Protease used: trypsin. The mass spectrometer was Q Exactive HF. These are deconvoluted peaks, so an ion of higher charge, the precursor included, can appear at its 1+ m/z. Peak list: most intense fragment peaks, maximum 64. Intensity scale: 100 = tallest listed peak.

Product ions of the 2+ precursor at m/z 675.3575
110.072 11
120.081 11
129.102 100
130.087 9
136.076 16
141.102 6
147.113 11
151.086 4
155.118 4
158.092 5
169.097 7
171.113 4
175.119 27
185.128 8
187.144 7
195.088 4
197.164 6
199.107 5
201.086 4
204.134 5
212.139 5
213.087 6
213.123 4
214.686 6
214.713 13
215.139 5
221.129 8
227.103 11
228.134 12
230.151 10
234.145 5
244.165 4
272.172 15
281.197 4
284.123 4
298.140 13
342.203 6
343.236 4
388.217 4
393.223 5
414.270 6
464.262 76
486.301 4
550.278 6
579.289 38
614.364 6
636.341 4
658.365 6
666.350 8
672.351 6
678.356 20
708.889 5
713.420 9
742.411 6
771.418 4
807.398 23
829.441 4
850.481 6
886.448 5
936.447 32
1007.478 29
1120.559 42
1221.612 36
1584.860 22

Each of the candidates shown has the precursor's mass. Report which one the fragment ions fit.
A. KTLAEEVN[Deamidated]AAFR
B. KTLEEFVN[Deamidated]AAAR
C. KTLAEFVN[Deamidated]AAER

KTLAEEVN[Deamidated]AAFR, labeled A. The matched b and y ions number 16 for A, 6 for B and 9 for C.

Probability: 99%
Peaks accounted for:
  120.081 F immonium
  158.092 y1-NH3
  175.119 y1
  185.128 LA internal
  187.144 TL-CO internal
  201.086 AE internal
  212.139 b2-H2O
  213.123 b2-NH3
  215.139 TL internal
  230.151 b2
  343.236 b3
  393.223 y3
  414.270 b4
  464.262 y4
  579.289 y5
  666.350 precursor-H2O²⁺
  672.351 b6
  678.356 y6
  771.418 b7
  807.398 y7
  886.448 b8
  936.447 y8
  1007.478 y9
  1120.559 y10
  1221.612 y11